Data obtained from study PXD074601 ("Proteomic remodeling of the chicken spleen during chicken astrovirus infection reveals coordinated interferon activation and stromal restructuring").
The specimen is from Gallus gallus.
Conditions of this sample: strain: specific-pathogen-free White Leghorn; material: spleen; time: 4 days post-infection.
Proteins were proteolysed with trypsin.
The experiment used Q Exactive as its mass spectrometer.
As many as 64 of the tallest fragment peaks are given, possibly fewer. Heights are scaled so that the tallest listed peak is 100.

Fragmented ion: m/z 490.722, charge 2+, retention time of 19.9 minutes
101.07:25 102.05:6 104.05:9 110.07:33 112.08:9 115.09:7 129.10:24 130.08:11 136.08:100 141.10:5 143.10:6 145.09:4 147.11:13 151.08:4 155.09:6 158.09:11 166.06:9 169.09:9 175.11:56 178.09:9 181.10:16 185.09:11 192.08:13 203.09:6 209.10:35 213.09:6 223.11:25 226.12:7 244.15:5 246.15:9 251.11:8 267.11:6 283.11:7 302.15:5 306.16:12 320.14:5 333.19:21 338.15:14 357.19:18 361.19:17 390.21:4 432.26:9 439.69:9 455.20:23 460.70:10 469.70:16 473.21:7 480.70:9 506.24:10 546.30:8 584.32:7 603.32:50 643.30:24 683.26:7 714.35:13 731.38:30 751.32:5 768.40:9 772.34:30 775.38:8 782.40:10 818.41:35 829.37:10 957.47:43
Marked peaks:
306.16	y2 +MR
506.24	y4 +AE
643.30	y5 +H
772.34	y6 +E
455.20	y7^2 +H
209.10	b2 +AH
338.15	b3 +E
158.09	y1-17
320.14	b3-18
104.05	imm M
110.07	imm H
Best hit: AHEHAEMR
Certainty: 99%
Modifications: none; Chemical formula: C39H61N15O13S; Calculated monoisotopic mass: 979.4294 Da; Bond coverage: 5 of 7; Neutral mass: 979.429 Da; Termini: one end was not made by the enzyme; Stretches of unproven order: A5-E6, M7-R8